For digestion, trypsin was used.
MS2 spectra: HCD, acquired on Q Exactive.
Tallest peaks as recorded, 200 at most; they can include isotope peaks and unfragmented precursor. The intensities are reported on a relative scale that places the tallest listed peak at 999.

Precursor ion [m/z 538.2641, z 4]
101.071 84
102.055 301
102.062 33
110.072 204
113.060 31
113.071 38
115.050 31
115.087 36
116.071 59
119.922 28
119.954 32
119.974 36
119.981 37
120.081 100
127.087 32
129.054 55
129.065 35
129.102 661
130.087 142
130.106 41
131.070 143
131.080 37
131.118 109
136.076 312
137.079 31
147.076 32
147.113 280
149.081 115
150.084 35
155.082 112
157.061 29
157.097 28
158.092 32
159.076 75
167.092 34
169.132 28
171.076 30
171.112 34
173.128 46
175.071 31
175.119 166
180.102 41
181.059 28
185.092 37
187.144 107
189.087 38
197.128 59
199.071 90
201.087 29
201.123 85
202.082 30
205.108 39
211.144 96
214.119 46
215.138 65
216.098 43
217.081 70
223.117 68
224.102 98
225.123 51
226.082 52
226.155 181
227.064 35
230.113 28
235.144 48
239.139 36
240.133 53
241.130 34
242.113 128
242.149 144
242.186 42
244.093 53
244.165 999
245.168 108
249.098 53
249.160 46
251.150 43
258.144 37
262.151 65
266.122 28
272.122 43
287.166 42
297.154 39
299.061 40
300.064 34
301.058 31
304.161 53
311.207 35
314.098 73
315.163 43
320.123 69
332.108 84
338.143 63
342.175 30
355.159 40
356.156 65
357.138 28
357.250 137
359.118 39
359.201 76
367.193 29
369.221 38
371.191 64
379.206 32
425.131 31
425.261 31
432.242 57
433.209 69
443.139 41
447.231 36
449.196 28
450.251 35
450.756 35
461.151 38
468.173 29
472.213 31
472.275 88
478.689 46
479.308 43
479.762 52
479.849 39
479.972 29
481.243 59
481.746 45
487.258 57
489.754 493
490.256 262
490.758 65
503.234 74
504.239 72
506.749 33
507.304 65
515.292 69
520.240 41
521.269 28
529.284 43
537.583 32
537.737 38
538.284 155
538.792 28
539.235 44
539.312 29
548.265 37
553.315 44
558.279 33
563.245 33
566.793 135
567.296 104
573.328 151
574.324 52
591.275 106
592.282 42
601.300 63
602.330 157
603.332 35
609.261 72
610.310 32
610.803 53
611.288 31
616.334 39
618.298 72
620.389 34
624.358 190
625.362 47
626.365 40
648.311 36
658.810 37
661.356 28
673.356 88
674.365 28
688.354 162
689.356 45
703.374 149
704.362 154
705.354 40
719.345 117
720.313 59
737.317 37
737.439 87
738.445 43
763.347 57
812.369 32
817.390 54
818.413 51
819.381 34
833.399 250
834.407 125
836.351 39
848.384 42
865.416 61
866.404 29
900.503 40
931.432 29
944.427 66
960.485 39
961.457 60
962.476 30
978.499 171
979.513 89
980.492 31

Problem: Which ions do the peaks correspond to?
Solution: 101.07: immonium Q | 102.06: immonium E | 110.07: immonium H | 129.10: y1-H2O | 130.09: y1-NH3 | 130.11: y1-H2O isotope | 147.11: y1 | 224.10: PGS-H2O internal | 226.16: y2-H2O | 242.11: PGS internal | 242.19: b2 | 244.17: y2 | 245.17: y2 isotope | 287.17: y5(2+) | 314.10: DTD-H2O internal | 332.11: DTD internal | 356.16: PGSN internal | 357.14: DPGS internal | 357.25: y3 | 359.12: END internal | 379.21: QHL internal | 432.24: b7(2+) | 461.15: EDTD internal | 472.28: y4 | 479.31: a4 | 481.24: b8-NH3(2+) | 481.75: b8-NH3(2+) isotope | 489.75: b8(2+) | 490.26: b8(2+) isotope | 490.76: b8(2+) 2nd isotope | 507.30: b4 | 558.28: b10-NH3(2+) | 566.79: b10(2+) | 567.30: b10(2+) isotope | 573.33: y5 | 601.30: b11-H2O(2+) | 610.31: b11(2+) | 620.39: b5 | 658.81: b12-NH3(2+) | 688.35: y6 | 689.36: y6 isotope | 817.39: y7 | 931.43: y8 | 960.49: b8-H2O | 978.50: b8

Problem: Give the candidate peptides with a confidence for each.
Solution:
1. IKQHLENDPGSNEDTDIPK, firm, 99%

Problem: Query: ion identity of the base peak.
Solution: The signal at m/z 244.165 is annotated y2: the last 2 residues (PK), charge 1+.